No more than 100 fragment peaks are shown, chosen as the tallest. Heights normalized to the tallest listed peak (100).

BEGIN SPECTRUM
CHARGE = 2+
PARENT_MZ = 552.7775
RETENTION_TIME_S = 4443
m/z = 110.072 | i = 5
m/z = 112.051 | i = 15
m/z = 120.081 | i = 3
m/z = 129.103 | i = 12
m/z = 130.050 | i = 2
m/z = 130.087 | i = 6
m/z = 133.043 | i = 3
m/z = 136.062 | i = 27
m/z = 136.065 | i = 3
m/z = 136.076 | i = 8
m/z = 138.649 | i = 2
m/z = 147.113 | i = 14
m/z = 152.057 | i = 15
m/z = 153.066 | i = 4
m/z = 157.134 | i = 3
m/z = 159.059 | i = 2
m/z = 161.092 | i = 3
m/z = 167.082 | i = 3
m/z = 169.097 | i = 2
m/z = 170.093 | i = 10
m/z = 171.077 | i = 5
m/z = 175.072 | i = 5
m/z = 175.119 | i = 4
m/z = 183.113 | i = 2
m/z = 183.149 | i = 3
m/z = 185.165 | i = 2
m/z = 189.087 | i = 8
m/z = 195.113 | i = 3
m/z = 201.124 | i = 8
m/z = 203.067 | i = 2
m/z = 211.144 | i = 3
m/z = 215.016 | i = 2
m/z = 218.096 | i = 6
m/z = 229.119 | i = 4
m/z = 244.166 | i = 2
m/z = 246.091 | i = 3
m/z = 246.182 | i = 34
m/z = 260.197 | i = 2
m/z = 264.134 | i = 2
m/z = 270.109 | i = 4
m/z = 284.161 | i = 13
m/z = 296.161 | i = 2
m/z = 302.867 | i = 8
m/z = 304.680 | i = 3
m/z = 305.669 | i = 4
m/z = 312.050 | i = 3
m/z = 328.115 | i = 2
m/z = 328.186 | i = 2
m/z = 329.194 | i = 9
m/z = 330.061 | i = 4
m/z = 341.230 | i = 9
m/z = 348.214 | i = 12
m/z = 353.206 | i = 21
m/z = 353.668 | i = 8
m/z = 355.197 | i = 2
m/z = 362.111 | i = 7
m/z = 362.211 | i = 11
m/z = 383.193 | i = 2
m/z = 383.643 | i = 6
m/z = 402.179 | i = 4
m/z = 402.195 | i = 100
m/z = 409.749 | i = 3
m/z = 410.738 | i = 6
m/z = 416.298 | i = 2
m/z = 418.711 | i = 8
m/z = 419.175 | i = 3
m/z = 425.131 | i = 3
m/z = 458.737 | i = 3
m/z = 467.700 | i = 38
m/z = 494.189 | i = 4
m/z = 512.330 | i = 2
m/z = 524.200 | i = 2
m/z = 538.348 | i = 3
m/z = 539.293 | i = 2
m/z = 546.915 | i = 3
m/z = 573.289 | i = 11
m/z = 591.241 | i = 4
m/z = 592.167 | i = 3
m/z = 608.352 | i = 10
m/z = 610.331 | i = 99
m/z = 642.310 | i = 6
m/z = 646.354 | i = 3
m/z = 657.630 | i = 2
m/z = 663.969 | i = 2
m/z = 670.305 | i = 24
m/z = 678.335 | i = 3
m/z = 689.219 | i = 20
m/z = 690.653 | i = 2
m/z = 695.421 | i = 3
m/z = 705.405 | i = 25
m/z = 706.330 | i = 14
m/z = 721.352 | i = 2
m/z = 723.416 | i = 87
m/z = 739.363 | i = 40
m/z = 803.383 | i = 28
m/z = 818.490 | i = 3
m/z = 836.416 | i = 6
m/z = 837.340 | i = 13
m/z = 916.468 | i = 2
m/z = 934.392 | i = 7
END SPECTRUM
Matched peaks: 175.119 is y1 +R; 329.194 is y3 +PG; 706.330 is y6 +PIS(ph); 353.668 is y6^2; 803.383 is y7 +P; 402.195 is y7^2; 916.468 is y8 +L; 458.737 is y8^2; 189.087 is b2 +TS; 608.352 is y6-98; 304.680 is y6-98^2; 705.405 is y7-98; 353.206 is y7-98^2; 818.490 is y8-98; 409.749 is y8-98^2; 171.077 is b2-18; 284.161 is b3-18; 161.092 is a2
Top hit: TSLPPIS(ph)PGR
How sure: 98%
Mods: phosphorylation on S7
Chemical formula: C45H78N13O17P
Theoretical neutral mass: 1103.5376 Da
Cleavages seen: 5 of 9
Protein: Disks large homolog 2 (DLG2, Q15700)
Taxon: Homo sapiens
Observed mass: 1103.540 Da
Residues the ladder does not order: T1-S2, P5-S7, P8-G9

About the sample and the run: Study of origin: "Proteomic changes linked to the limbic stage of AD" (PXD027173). Sample from Homo sapiens. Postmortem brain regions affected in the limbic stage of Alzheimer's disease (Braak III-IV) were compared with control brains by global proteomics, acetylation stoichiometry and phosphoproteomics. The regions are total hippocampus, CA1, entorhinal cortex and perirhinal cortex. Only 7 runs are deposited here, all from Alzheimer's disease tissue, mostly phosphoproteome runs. Sample details: material: brain tissue, entorhinal cortex; clinical group: Alzheimer's disease (Braak stage III-IV); extract: Fe(III)-IMAC phosphopeptide enrichment. The peptides come from proteins digested with trypsin. Instrument: Q Exactive HF, HCD.